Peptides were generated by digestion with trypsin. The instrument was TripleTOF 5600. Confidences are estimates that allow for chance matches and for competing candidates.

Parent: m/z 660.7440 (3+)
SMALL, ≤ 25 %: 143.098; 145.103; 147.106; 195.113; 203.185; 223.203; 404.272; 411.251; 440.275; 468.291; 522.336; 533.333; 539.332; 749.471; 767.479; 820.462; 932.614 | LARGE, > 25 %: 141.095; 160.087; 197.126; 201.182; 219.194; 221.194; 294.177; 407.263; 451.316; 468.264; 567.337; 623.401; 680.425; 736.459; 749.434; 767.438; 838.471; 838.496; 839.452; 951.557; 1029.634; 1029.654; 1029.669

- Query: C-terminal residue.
  Lysine, symbol K.

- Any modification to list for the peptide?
  Yes. Present: an iTRAQ 8-plex tag on the N-terminus and an iTRAQ 8-plex tag on K13.

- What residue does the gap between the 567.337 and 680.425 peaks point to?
  The step is 113.088; leucine or isoleucine (L/I) has residue mass 113.084 and matches it.

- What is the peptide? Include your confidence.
  1. [iTRAQ8plex]-YVISAIPPVLTAK[iTRAQ8plex] [99%]

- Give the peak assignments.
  {"y1": 451.316, "b2": 567.337, "b5": 838.496, "b3": 680.425, "y3": 623.401, "internal-IPPV": 407.263, "internal-PPV": 294.177, "y7": 1029.654, "a1": 440.275, "y6": 932.614}

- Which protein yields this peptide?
  Amine oxidase [flavin-containing] A (Maoa, Q64133), residues 268 to 280.

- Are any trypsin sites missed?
  Zero.

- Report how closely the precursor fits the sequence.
  -9.0 ppm, based on a calculated m/z of 660.7500.